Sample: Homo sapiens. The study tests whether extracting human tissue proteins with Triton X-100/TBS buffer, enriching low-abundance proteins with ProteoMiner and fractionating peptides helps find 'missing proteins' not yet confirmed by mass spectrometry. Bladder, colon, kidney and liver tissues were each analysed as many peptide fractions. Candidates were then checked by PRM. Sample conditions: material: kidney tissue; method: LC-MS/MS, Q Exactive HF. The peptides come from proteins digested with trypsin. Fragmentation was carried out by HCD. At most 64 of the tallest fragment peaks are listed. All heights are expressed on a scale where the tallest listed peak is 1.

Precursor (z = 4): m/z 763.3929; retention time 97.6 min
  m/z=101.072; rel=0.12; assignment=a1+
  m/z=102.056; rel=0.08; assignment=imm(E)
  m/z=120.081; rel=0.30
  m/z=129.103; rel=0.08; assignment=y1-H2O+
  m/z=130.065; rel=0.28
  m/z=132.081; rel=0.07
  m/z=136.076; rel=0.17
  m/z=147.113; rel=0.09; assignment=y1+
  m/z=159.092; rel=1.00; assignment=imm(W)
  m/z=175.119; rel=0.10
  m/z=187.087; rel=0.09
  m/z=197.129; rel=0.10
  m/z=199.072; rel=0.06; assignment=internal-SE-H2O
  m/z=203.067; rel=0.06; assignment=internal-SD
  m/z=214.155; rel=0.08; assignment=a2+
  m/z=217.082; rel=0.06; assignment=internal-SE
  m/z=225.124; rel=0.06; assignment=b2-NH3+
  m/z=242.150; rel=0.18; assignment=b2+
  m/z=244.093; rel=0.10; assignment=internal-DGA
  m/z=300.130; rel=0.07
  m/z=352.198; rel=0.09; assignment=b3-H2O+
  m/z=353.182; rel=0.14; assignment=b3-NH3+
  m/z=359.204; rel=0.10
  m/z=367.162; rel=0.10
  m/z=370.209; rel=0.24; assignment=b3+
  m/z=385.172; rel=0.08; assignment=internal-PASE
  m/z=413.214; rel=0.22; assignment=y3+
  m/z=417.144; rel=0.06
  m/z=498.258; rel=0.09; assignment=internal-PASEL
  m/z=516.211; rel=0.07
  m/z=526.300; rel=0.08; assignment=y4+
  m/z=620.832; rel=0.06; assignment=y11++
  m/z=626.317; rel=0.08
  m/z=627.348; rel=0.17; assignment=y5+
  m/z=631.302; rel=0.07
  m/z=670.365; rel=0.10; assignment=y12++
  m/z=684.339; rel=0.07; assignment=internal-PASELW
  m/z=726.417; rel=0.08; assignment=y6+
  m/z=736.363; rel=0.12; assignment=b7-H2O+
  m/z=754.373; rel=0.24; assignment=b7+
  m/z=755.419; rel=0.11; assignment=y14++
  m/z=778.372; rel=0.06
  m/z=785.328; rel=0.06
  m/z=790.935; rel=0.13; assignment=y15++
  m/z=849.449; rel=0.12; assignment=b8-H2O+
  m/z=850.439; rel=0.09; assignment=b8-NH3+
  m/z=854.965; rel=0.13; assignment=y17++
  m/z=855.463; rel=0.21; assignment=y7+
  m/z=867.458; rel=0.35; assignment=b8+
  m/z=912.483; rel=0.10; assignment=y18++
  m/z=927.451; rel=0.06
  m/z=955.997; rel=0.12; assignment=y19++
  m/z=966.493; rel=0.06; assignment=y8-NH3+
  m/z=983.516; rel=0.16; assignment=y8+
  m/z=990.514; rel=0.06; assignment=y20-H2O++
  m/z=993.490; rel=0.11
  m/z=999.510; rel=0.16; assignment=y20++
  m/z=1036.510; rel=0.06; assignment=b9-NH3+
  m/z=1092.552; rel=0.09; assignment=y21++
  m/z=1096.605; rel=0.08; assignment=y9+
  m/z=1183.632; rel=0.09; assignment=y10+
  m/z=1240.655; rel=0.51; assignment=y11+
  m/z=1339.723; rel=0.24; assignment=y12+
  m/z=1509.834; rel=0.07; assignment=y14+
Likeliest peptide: QLQPASELWSSDGAAGLVGSLQEVTIHEK
Probability: 99%
Monoisotopic mass: 3049.5356 Da
Precursor error: +2.2 ppm
Protein match: Anaphase-promoting complex subunit 1 (ANAPC1, Q9H1A4)
Protein positions: 41-69
Taxon: Homo sapiens
Residues the ladder does not order: Q1-L2, P4-E7, G13-A14, G16-L17, H27-E28